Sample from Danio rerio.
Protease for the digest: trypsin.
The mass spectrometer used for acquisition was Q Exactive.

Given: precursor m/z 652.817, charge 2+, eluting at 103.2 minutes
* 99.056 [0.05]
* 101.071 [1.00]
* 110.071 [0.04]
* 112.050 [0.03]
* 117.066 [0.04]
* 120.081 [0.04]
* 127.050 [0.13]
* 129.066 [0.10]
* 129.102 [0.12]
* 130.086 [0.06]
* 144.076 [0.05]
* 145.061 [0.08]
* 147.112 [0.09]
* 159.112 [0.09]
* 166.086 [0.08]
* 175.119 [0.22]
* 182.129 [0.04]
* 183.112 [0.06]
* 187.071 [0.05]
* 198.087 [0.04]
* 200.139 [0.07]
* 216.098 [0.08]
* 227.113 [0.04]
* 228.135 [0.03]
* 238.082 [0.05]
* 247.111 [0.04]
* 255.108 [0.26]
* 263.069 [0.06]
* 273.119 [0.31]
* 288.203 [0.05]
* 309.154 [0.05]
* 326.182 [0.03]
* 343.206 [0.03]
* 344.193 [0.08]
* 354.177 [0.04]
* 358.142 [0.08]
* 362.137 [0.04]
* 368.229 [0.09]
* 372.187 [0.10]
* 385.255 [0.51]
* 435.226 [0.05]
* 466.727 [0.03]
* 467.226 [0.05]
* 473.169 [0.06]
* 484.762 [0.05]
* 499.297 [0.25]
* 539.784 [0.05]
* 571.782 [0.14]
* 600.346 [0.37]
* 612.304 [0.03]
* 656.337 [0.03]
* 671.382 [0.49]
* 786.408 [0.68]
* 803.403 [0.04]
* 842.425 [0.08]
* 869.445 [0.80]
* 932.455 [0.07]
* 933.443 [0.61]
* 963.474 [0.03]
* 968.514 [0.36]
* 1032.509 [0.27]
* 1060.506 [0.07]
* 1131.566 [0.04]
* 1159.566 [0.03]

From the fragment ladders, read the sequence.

The neutral mass of the precursor (m/z 652.817, 2+) is 1303.619 Da.

y series, read from the C-terminus, beginning at water plus a proton (19.018):
y1 175.119: +156.101 = R
y2 288.203: +113.084 = L/I
y3 385.255: +97.052 = P
y4 499.297: +114.042 = N
y5 600.346: +101.049 = T
y6 671.382: +71.036 = A
y7 786.408: +115.026 = D
y8 933.443: +147.035 = M(+15.99)
y9 1032.509: +99.066 = V
Taking the last y ion from MH+ leaves 272.12 = a gap, left open

For the b series, read from the N-terminus and start from a proton (1.007):
b2 145.061: +144.054 = a gap, perhaps G + S
b3 273.119: +128.058 = Q
b4 372.187: +99.068 = V

Putting the steps together: [144.054]QVM[+15.9949]DATNPLR. This is not a full sequence. Leu and Ile weigh the same, so both are written L.

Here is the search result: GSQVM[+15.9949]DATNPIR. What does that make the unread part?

Gap 144.054 -> GS (144.053)
Its calculated mass is 1303.619 Da, and the precursor gives 1303.619.

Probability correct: 99%
Fragment assignments:
101.071,immonium Q
869.445,y8-CH4SO
786.408,y7
933.443,y8
385.255,y3
671.382,y6
600.346,y5
968.514,y9-CH4SO
273.119,b3
1032.509,y9
255.108,b3-H2O
499.297,y4
175.119,y1
571.782,y10-H2O++
127.050,b2-H2O
372.187,b4
368.229,y3-NH3
216.098,internal SQ
344.193,a4
145.061,b2
200.139,internal QV-CO
263.069,internal M[+15.9949]D
288.203,y2
467.226,y8++
435.226,y8-CH4SO++
187.071,internal DA
198.087,internal SQ-H2O
354.177,b4-H2O
362.137,internal VM[+15.9949]D
247.111,internal VM[+15.9949]
117.066,a2
228.135,internal QV